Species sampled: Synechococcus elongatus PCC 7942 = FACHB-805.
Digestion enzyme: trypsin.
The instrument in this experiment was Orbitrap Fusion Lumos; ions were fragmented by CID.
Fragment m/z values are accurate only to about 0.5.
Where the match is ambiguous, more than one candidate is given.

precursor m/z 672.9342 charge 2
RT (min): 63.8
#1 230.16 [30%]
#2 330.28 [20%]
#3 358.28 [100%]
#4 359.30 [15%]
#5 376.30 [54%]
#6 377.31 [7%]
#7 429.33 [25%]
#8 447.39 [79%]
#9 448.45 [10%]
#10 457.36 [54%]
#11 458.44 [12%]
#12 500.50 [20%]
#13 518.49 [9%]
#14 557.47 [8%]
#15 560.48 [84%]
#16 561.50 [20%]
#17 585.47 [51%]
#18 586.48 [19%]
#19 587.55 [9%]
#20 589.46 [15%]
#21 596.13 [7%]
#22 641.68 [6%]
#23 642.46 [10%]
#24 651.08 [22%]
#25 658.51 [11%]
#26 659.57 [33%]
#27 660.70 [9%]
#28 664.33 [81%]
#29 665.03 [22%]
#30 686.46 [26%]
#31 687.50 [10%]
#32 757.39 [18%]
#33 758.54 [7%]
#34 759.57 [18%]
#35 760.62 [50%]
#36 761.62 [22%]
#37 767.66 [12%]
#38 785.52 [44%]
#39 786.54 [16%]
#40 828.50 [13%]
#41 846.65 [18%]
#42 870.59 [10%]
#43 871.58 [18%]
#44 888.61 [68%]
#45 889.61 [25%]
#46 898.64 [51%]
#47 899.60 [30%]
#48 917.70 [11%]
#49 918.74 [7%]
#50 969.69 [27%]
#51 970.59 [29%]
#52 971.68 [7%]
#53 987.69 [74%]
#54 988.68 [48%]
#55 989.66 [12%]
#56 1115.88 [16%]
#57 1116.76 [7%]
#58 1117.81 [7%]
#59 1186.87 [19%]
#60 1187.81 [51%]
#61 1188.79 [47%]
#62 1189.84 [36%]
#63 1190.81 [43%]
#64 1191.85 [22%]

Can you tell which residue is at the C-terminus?
That is lysine (K).

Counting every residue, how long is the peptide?
Length: 8 residues.

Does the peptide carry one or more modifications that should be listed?
Yes. To report: a TMT 6/10/11-plex tag on the N-terminus and a TMT 6/10/11-plex tag on K8.

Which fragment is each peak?
376.30 = y(1); 447.39 = y(2); 560.48 = y(3); 659.57 = y(4); 760.62 = y(5); 888.61 = y(6); 987.69 = y(7); 358.28 = b(1); 457.36 = b(2); 585.47 = b(3); 686.46 = b(4); 785.52 = b(5); 898.64 = b(6); 969.69 = b(7); 642.46 = y(4)-NH3; 871.58 = y(6)-NH3; 330.28 = a(1); 557.47 = a(3); 658.51 = a(4); 429.33 = a(2) or y(2)-H2O; 870.59 = y(6)-H2O or a(6); 664.33 = parent-H2O++; 377.31 = y(1) 13C; 448.45 = y(2) 13C; 458.44 = b(2) 13C; 561.50 = y(3) 13C; 586.48 = b(3) 13C; 660.70 = y(4) 13C; 687.50 = b(4) 13C; 761.62 = y(5) 13C; 786.54 = b(5) 13C; 889.61 = y(6) 13C; 899.60 = b(6) 13C; 988.68 = y(7) 13C

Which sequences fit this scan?
[+229.1629]-QVQTVLAK[+229.1629]
Est. probability: 99%

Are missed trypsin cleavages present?
There are none.

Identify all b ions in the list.
b1, b2, b3, b4, b5, b6 and b7.

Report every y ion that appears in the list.
y1, y2, y3, y4, y5, y6 and y7.

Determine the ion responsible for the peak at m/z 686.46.
m/z 686.46 = b(4); the first 4 residues (QVQT), charge 1+.